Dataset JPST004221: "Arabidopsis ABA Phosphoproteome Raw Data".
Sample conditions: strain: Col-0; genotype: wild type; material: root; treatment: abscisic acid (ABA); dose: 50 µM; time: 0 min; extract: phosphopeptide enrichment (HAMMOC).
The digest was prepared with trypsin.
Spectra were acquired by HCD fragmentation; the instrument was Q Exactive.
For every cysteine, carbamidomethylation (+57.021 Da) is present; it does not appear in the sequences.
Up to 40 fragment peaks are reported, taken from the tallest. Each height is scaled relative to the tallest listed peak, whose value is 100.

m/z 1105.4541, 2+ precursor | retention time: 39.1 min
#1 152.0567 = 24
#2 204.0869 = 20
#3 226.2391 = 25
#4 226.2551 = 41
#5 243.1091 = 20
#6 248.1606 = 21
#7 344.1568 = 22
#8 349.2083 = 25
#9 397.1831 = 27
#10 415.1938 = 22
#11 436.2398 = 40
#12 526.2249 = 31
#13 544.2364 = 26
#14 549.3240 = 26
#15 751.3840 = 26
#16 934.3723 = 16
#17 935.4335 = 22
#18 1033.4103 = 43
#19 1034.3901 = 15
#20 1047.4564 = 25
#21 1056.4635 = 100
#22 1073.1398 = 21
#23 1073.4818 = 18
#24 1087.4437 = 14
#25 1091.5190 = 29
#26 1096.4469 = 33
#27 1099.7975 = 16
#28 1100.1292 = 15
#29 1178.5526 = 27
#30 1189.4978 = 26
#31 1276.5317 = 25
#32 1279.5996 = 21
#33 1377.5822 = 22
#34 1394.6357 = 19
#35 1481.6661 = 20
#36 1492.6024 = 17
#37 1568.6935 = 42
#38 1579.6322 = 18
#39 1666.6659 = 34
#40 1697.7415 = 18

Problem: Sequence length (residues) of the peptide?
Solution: Length: 22 residues.

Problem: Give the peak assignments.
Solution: {"243.1091": "b_3", "248.1606": "y_2", "344.1568": "b_4", "349.2083": "y_3", "397.1831": "b_5-H2O", "415.1938": "b_5", "436.2398": "y_4", "526.2249": "b_6-H2O", "544.2364": "b_6", "549.3240": "y_5", "751.3840": "y_7", "934.3723": "b_10", "935.4335": "y_9-H3PO4", "1033.4103": "y_9", "1056.4635": "p-H3PO4^2", "1091.5190": "y_11-H3PO4", "1096.4469": "p-H2O^2", "1178.5526": "y_12-H3PO4", "1189.4978": "y_11", "1276.5317": "y_12", "1279.5996": "y_13-H3PO4", "1377.5822": "y_13", "1394.6357": "y_14-H3PO4", "1481.6661": "y_15-H3PO4", "1492.6024": "y_14", "1568.6935": "y_16-H3PO4", "1579.6322": "y_15", "1666.6659": "y_16", "1697.7415": "y_17-H3PO4"}

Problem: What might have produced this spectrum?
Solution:
1. GGQTAESSDTSGVS[+79.9663]DSDLSTTK [0.85]
2. GGQTAESSDTSGVSDS[+79.9663]DLSTTK [0.15]
The peaks do not settle the modification site.

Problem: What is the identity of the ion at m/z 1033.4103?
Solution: m/z 1033.4103 is labelled y_9, which refers to the last 9 residues (SDSDLSTTK), charge 1+.